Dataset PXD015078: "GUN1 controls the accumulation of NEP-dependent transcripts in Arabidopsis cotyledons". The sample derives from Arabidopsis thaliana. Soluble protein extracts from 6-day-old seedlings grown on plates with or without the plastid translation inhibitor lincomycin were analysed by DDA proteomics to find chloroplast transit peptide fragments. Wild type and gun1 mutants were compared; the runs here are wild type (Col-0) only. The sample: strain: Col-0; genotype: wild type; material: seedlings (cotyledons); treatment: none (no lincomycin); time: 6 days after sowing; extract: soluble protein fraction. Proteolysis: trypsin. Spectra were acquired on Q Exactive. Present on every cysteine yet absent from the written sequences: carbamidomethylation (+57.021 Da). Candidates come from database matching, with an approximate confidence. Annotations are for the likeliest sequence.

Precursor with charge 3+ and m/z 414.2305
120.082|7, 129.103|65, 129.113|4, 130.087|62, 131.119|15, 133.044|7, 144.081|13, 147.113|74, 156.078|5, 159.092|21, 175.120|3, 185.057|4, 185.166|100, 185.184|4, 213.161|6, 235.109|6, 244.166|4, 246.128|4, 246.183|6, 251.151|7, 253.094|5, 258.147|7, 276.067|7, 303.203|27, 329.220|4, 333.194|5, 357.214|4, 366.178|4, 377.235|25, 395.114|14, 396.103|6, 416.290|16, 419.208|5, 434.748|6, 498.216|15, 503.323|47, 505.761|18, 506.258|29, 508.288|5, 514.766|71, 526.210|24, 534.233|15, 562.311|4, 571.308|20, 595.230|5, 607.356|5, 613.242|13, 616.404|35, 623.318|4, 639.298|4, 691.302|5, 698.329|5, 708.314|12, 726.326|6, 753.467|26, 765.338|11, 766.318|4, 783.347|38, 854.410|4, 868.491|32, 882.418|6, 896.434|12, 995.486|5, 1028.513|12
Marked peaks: 129.103 -> y1-H2O, 130.087 -> y1-NH3, 133.044 -> immonium C(cam), 147.113 -> y1, 185.166 -> a2, 213.161 -> b2, 246.183 -> y2, 251.151 -> internal HL, 253.094 -> internal DH, 258.147 -> internal SLG, 276.067 -> internal CD, 303.203 -> y3, 357.214 -> internal SLGV, 366.178 -> internal DHL, 377.235 -> y7 2+, 416.290 -> y4, 434.748 -> y8 2+, 503.323 -> y5, 505.761 -> y9-H2O 2+, 506.258 -> y9-NH3 2+, 514.766 -> y9 2+, 526.210 -> internal ICDH, 562.311 -> y10-H2O 2+, 571.308 -> y10 2+, 616.404 -> y6, 753.467 -> y7, 868.491 -> y8, 995.486 -> b9, 1028.513 -> y9
Best match: VICDHLSLGVK
Probability: 0.99
Molecular formula: C54H93N15O16S
Monoisotopic mass: 1239.6645 Da
Precursor error: +4.1 ppm
Explained intensity: 72%
Bond coverage: 10 of 10
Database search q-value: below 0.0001
From protein: UDP-arabinopyranose mutase 2 (RGP2, Q9LFW1)
Taxon: Arabidopsis thaliana
Measured neutral mass: 1239.670 Da